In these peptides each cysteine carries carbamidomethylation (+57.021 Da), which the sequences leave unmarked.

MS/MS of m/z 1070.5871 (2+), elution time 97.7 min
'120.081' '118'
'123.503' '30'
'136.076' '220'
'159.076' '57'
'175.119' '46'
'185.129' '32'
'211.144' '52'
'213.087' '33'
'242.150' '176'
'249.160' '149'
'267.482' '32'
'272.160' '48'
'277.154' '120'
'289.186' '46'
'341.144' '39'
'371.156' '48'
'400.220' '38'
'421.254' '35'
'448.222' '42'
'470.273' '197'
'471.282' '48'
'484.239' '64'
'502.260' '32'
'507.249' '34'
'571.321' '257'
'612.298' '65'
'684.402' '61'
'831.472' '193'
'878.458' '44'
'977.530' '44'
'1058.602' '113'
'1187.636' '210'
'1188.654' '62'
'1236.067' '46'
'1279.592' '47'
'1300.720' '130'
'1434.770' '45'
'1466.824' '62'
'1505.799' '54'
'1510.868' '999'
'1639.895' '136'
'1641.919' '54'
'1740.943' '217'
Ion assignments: y1 175.119, y4 470.273, y5 571.321, y6 684.402, y7 831.472, y9 1058.602, y10 1187.636, y11 1300.720, y13 1510.868, y14 1639.895, y15 1740.943, b2 159.076, b3 272.160, b4 400.220, b5-17 484.239, b6-18 612.298, internal-AL 185.129, internal-PI 211.144, internal-LQ 242.150, immonium F 120.081
Rank 1: SALQTEPIIEQVFLTPTPR, 99%
Calculated mass: 2139.1576 Da | Precursor error: +1.0 ppm | Protein: glutamate synthase (NADH) (LOC101254281, A0A3Q7FKX4) | Residues: 237-255 | Taxon: Solanum lycopersicum | Measured neutral mass: 2139.160 Da

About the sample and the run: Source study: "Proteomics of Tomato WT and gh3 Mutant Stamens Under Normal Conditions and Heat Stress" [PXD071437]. Species sampled: Solanum lycopersicum. The sample: strain: Micro-Tom; material: stamens from 10 mm floral buds. Protease: trypsin. Recorded on Q Exactive.